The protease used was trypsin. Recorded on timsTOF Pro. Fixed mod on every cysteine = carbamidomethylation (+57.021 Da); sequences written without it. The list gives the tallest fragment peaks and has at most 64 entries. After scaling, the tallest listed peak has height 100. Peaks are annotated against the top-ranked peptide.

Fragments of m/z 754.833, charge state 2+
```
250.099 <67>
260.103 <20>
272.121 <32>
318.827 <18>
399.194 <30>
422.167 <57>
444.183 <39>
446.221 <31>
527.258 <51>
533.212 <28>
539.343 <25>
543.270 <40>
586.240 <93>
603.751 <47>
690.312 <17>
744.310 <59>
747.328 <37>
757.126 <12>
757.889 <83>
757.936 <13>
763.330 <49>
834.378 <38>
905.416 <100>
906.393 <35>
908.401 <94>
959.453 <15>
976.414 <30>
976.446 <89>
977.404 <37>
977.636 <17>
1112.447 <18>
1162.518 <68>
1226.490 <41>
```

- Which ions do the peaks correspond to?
  399.194	y3
527.258	y4
690.312	y5
747.328	y6
834.378	y7
905.416	y8
976.446	y9
1162.518	y10
260.103	b3
533.212	b5
586.240	b6-H2O
744.310	b8-H2O

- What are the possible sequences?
  1) MAGSWAASGYQDHK (very high)

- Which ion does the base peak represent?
  The ion y8 accounts for m/z 905.416: the last 8 residues (ASGYQDHK), charge 1+.

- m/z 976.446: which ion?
  The peak at m/z 976.446 belongs to y9, i.e. the last 9 residues (AASGYQDHK), charge 1+.

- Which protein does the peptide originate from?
  Cobyric acid synthase (cobQ, A0A0H3CBF6), residues 94 to 107.